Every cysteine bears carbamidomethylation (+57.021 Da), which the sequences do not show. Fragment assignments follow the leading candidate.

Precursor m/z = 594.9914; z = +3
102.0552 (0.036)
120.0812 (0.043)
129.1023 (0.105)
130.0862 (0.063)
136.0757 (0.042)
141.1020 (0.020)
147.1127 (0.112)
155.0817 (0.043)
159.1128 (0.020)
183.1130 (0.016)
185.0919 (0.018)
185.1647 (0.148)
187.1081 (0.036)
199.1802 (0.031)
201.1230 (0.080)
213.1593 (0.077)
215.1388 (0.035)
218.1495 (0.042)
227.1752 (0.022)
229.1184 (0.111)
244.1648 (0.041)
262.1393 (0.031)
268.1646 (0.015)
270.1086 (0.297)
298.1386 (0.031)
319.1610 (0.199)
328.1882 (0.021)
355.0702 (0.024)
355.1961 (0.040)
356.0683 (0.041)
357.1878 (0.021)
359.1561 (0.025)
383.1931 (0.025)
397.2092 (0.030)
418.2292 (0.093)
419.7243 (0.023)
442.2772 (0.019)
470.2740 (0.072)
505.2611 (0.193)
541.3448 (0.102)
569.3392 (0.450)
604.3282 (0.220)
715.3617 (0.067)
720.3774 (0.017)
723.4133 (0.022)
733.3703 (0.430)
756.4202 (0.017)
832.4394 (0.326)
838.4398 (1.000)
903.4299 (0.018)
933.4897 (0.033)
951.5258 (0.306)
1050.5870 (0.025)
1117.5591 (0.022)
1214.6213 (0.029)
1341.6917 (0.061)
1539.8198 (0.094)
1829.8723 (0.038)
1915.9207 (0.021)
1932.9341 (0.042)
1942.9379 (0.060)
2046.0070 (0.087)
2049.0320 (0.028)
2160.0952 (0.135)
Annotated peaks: 838.4398 -> b8, 569.3392 -> b5, 733.3703 -> y7, 832.4394 -> y8, 951.5258 -> b9, 270.1086 -> PGD internal, 604.3282 -> y6, 319.1610 -> y3, 505.2611 -> y5, 185.1647 -> IV-CO internal, 147.1127 -> y1, 229.1184 -> DI internal, 129.1023 -> y1-H2O, 541.3448 -> a5, 418.2292 -> y4, 201.1230 -> DI-CO internal, 213.1593 -> IV internal, 470.2740 -> b4, 715.3617 -> y7-H2O, 130.0862 -> y1-NH3, 155.0817 -> PG internal, 187.1081 -> VS internal, 102.0552 -> imm E, 262.1393 -> y2, 1214.6213 -> y12, 359.1561 -> SVGD internal, 383.1931 -> PGDI internal, 1050.5870 -> b10, 419.7243 -> b8²⁺, 723.4133 -> b7, 357.1878 -> b3, 328.1882 -> DIV internal, 159.1128 -> VS-CO internal, 442.2772 -> a4
Proposed peptide: AREIVPGDIVEVSVGDK
P(correct): 99%
Alternatives: n/a
Molecular formula: C77H131N21O27
Calculated monoisotopic mass: 1781.9523 Da
Explained intensity: 81%
Backbone bonds with an ion: 13 of 16
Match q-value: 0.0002
Precursor neutral mass: 1781.952 Da
Stretches of unproven order: A1-E3, P6-G7

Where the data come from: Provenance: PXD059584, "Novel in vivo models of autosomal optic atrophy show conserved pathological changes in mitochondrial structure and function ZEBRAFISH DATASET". The biological material was derived from Danio rerio. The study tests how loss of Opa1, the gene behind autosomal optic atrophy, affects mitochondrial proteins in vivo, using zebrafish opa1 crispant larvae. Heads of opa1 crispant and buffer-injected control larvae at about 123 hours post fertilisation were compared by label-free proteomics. Sample conditions: material: larval heads. Proteins were subjected to digestion with trypsin. Acquisition was done on Q Exactive. Peaks come from MaxQuant's processed lists, in which most multiply charged fragments are given as 1+.